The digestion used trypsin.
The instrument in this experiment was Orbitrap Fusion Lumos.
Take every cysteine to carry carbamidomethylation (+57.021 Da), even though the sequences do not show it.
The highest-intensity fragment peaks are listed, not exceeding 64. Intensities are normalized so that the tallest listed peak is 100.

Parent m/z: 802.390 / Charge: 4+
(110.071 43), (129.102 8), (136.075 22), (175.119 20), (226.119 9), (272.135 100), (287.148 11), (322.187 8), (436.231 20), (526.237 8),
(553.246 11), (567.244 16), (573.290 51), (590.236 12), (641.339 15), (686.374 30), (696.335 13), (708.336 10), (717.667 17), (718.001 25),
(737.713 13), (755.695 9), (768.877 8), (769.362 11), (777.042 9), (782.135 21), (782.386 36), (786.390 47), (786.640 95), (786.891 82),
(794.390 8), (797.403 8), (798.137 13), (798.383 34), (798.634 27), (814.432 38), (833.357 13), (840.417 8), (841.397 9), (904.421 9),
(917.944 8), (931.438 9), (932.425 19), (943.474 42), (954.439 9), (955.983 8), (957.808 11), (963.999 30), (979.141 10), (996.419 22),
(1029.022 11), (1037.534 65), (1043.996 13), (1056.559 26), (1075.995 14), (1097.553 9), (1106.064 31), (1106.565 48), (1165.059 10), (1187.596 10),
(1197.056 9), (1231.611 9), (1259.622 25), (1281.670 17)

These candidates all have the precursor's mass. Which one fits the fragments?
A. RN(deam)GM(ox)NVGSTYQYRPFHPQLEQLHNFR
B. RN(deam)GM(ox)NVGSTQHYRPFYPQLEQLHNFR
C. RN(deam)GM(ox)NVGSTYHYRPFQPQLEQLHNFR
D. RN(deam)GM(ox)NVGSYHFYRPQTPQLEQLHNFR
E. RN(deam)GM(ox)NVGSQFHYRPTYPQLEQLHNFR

Candidate D. Matched b and y ion counts: 21 for A, 21 for B, 21 for C, 26 for D and 21 for E.

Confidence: 95%
Peak assignments: {"175.119": "y1", "322.187": "y2", "436.231": "y3", "573.290": "y4", "287.148": "y4^2", "686.374": "y5", "814.432": "y6", "943.474": "y7", "1056.559": "y8", "1281.670": "y10", "641.339": "y10^2", "963.999": "y15^2", "1037.534": "y16^2", "1106.064": "y17^2", "737.713": "y17^3", "1187.596": "y18^2", "1259.622": "y20^2", "979.141": "y24^3", "272.135": "b2", "590.236": "b5", "833.357": "b8", "996.419": "b9", "567.244": "b10^2", "1075.995": "b18^2", "717.667": "b18^3", "1197.056": "b20^2", "797.403": "y6-NH3", "1029.022": "y16-NH3^2", "1097.553": "y17-NH3^2", "526.237": "b5-CH4SO", "769.362": "b8-CH4SO", "932.425": "b9-CH4SO", "954.439": "b16-H2O^2", "786.390": "p-CH4SO^4", "798.137": "p-NH3^4", "226.119": "int PQ", "110.071": "imm. H", "136.075": "imm. Y", "718.001": "b18^3 isotope", "786.640": "p-CH4SO^4 isotope", "786.891": "p-CH4SO^4 2nd isotope", "798.383": "p-NH3^4 isotope", "798.634": "p-NH3^4 2nd isotope", "1106.565": "y17^2 isotope"}